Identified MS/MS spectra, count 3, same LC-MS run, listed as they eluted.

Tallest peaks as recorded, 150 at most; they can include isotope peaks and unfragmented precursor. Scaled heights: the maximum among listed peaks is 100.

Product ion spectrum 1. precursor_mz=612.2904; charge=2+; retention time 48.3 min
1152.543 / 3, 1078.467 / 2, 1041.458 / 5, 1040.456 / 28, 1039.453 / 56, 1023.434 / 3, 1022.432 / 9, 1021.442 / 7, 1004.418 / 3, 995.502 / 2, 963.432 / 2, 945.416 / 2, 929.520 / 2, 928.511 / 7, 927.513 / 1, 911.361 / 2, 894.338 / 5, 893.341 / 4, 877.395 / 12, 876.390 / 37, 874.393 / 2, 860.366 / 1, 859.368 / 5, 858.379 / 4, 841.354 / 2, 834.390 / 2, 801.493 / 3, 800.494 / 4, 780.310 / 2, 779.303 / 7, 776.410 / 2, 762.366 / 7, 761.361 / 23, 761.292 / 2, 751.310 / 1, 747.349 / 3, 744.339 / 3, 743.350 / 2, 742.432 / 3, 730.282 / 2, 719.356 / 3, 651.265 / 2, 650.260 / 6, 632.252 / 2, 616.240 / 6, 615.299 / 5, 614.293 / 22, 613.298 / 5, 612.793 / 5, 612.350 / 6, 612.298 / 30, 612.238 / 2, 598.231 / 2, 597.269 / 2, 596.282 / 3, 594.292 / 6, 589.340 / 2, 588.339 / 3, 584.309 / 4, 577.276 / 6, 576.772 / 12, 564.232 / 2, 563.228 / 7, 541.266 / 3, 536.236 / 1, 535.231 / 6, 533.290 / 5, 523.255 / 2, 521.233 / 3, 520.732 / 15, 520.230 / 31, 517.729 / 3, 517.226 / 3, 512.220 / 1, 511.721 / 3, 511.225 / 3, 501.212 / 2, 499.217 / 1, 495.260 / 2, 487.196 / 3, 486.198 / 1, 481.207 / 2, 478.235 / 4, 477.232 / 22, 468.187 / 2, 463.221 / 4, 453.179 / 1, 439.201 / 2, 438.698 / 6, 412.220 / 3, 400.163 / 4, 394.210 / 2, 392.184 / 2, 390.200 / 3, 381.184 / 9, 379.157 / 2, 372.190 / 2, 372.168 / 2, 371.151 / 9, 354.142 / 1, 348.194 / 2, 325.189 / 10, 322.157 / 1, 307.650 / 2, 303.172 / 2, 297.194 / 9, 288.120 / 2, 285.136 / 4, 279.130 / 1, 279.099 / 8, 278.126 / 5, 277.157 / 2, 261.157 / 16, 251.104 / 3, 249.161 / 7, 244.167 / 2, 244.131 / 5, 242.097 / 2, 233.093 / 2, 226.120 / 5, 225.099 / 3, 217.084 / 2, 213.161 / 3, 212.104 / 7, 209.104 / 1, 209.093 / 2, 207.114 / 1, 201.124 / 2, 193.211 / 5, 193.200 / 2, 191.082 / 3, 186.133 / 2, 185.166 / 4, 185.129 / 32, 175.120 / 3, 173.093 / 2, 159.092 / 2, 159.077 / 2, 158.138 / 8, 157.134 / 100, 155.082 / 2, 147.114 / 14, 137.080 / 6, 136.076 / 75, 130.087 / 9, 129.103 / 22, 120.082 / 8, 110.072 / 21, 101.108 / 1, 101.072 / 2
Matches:
1. ALYDFHSENK [confident, 99%]
Protein match: Sorting nexin-33 (SNX33, Q8WV41)
Residues the ladder does not order: none
Fragment annotation: [(101.11, "immonium K"), (110.07, "immonium H"), (120.08, "immonium F"), (129.10, "y1-H2O"), (130.09, "y1-NH3"), (136.08, "immonium Y"), (137.08, "immonium Y 13C"), (147.11, "y1"), (157.13, "a2"), (158.14, "a2 13C"), (185.13, "b2"), (186.13, "b2 13C"), (217.08, "int. SE"), (225.10, "int. HS"), (244.13, "y2-NH3"), (249.16, "int. LY-CO"), (251.10, "int. YD-CO"), (261.16, "y2"), (277.16, "int. LY"), (279.10, "int. YD"), (285.14, "int. FH"), (307.65, "y5++"), (348.19, "b3"), (354.14, "int. HSE"), (372.17, "int. FHS"), (372.19, "y3-H2O"), (381.18, "y6++"), (390.20, "y3"), (392.18, "int. LYD"), (400.16, "int. DFH"), (438.70, "y7++"), (439.20, "y7++ 13C"), (463.22, "b4"), (468.19, "int. HSEN"), (477.23, "y4"), (478.24, "y4 13C"), (487.20, "int. DFHS"), (501.21, "int. FHSE"), (511.23, "y8-H2O++"), (520.23, "y8++"), (520.73, "y8++ 13C"), (521.23, "y8++ 13C2"), (563.23, "int. YDFH"), (564.23, "int. YDFH 13C"), (576.77, "y9++"), (577.28, "y9++ 13C"), (596.28, "y5-H2O"), (597.27, "y5-NH3"), (614.29, "y5"), (615.30, "y5 13C"), (719.36, "a6"), (743.35, "y6-H2O"), (744.34, "y6-NH3"), (747.35, "b6"), (761.36, "y6"), (762.37, "y6 13C"), (834.39, "b7"), (858.38, "y7-H2O"), (859.37, "y7-NH3"), (860.37, "y7-NH3 13C"), (876.39, "y7"), (877.40, "y7 13C"), (945.42, "b8-H2O"), (963.43, "b8"), (1021.44, "y8-H2O"), (1022.43, "y8-NH3"), (1023.43, "y8-NH3 13C"), (1039.45, "y8"), (1040.46, "y8 13C"), (1041.46, "y8 13C2"), (1152.54, "y9")]

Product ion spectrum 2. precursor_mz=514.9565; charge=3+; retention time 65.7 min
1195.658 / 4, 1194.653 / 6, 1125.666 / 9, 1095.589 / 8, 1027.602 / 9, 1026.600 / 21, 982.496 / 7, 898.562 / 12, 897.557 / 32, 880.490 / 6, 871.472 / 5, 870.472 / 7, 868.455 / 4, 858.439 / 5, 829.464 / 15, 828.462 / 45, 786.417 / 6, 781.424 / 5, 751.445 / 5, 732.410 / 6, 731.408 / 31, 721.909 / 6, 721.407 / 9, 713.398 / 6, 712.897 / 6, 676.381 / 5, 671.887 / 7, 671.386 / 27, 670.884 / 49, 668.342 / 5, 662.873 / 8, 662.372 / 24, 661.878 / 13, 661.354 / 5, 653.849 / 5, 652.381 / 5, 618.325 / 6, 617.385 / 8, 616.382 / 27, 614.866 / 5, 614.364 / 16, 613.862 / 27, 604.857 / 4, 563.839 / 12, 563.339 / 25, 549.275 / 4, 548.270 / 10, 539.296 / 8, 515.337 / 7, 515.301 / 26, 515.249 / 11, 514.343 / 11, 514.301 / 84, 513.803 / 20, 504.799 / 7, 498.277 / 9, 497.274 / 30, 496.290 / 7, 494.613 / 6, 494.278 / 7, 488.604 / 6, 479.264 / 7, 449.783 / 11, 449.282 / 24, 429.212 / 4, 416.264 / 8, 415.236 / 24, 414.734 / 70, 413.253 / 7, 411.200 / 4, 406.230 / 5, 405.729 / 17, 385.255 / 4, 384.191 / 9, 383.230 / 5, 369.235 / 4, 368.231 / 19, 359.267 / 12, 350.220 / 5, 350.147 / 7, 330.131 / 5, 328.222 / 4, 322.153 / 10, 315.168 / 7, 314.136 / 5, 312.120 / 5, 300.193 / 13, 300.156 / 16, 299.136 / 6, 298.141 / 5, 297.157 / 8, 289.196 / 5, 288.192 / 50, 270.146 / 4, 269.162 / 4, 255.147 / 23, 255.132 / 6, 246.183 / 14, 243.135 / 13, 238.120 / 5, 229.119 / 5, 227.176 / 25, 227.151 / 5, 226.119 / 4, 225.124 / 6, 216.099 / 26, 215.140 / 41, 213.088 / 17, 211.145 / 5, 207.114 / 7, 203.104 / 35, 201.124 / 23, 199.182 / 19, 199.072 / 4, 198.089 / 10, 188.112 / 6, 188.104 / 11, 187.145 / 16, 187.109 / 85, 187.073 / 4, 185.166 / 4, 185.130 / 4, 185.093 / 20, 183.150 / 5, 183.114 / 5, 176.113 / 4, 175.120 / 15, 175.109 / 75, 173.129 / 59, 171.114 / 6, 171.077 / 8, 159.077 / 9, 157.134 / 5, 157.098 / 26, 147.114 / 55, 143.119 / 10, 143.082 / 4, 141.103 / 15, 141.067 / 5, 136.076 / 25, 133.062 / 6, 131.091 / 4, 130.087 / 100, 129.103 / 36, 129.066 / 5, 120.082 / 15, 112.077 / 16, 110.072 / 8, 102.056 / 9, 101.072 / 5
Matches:
1. TTNTVEPLRGN[+0.9840]LVK [confident, 99%]
Protein match: Lymphocyte antigen 6D (LY6D, Q14210)
Residues the ladder does not order: P7-N11
Fragment annotation: [(102.06, "immonium E"), (129.10, "y1-H2O"), (130.09, "y1-NH3"), (131.09, "y1-NH3 13C"), (147.11, "y1"), (175.11, "a2"), (176.11, "a2 13C"), (185.09, "b2-H2O"), (203.10, "b2"), (246.18, "y2"), (297.16, "int. NTV-H2O"), (299.14, "b3-H2O"), (315.17, "int. NTV"), (359.27, "y3"), (449.28, "y8++"), (449.78, "y8++ 13C"), (496.29, "int. EPLR"), (504.80, "y9-H2O++"), (539.30, "int. PLRGN[+0.9840]"), (563.34, "y10++"), (563.84, "y10++ 13C"), (604.86, "y11-H2O++"), (613.86, "y11++"), (614.36, "y11++ 13C"), (614.87, "y11++ 13C2"), (652.38, "int. PLRGN[+0.9840]L"), (661.88, "y12-H2O++"), (662.37, "y12-NH3++"), (662.87, "y12-NH3++ 13C"), (670.88, "y12++"), (671.39, "y12++ 13C"), (671.89, "y12++ 13C2"), (712.90, "y13-NH3++"), (713.40, "y13-NH3++ 13C"), (721.41, "y13++"), (721.91, "y13++ 13C"), (897.56, "y8"), (898.56, "y8 13C"), (1026.60, "y9"), (1027.60, "y9 13C"), (1125.67, "y10")]

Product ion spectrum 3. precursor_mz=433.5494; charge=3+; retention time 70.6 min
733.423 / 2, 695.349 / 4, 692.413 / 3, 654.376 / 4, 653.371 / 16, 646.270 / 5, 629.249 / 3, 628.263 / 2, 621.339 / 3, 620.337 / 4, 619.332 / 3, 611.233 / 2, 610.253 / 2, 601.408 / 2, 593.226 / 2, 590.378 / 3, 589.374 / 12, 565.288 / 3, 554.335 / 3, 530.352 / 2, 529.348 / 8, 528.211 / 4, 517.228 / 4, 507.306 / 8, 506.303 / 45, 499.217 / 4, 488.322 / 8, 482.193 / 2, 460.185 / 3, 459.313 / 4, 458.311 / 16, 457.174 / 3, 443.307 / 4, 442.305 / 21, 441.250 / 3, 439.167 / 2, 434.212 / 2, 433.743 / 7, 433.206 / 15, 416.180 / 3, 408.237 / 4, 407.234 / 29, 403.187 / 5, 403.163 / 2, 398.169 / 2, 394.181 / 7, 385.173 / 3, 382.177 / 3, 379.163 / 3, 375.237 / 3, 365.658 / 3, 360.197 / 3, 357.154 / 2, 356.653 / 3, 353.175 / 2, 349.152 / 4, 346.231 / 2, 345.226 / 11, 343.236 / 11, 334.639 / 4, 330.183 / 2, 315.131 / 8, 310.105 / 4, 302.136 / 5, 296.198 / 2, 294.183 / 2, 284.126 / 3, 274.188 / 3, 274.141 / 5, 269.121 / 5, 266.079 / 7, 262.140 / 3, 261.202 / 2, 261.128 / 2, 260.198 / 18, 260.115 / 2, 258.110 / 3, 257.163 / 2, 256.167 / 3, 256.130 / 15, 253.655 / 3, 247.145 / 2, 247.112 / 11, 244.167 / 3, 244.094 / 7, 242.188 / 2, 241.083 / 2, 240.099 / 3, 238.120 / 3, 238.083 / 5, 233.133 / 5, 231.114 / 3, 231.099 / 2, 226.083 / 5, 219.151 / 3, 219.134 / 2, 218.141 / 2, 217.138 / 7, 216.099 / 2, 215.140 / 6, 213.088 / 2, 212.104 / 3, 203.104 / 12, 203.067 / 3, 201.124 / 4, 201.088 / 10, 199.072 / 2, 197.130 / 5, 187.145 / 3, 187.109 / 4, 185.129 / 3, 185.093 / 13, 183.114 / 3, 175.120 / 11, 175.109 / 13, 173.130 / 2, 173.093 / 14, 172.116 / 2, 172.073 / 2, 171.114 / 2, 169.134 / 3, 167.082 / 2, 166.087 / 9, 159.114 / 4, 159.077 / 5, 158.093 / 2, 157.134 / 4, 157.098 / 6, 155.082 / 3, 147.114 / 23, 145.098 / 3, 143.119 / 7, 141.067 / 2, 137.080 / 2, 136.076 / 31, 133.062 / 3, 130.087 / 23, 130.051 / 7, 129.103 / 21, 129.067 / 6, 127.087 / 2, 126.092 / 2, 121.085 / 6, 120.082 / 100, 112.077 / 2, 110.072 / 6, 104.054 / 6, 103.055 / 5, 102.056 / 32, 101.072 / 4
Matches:
1. TTAENEFVM[+15.9949]LK [confident, 99%]
Protein match: Keratin, type II cytoskeletal 5 (KRT5, P13647)
Residues the ladder does not order: none
Fragment annotation: [(102.06, "immonium E"), (104.05, "immonium M"), (120.08, "immonium F"), (121.09, "immonium F 13C"), (129.10, "y1-H2O"), (130.09, "y1-NH3"), (145.10, "int. TA-CO"), (147.11, "y1"), (155.08, "int. TA-H2O"), (173.09, "int. TA"), (175.11, "a2"), (185.09, "b2-H2O"), (201.09, "int. AE"), (203.10, "b2"), (216.10, "int. EN-CO"), (219.15, "int. FV-CO"), (226.08, "int. EN-H2O"), (233.13, "int. M[+15.9949]L-CO"), (242.19, "y2-H2O"), (244.09, "int. EN"), (247.11, "int. VM[+15.9949]"), (247.15, "int. FV"), (253.66, "y4++"), (256.13, "b3-H2O"), (260.20, "y2"), (261.13, "int. M[+15.9949]L"), (261.20, "y2 13C"), (274.14, "b3"), (284.13, "int. TAE-H2O"), (302.14, "int. TAE"), (315.13, "int. AEN"), (343.24, "y3-CH4SO"), (360.20, "int. VM[+15.9949]L"), (385.17, "b4-H2O"), (394.18, "int. FVM[+15.9949]"), (403.19, "b4"), (407.23, "y3"), (408.24, "y3 13C"), (416.18, "int. TAEN"), (442.31, "y4-CH4SO"), (443.31, "y4-CH4SO 13C"), (499.22, "b5-H2O"), (506.30, "y4"), (507.31, "y4 13C"), (517.23, "b5"), (589.37, "y5-CH4SO"), (590.38, "y5-CH4SO 13C"), (628.26, "b6-H2O"), (629.25, "b6-NH3"), (646.27, "b6"), (653.37, "y5"), (654.38, "y5 13C")]

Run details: The sample derives from Homo sapiens. Recorded for this sample: material: saliva; clinical group: healthy; fraction: 2. The digest was prepared with trypsin. Ions fragmented via HCD.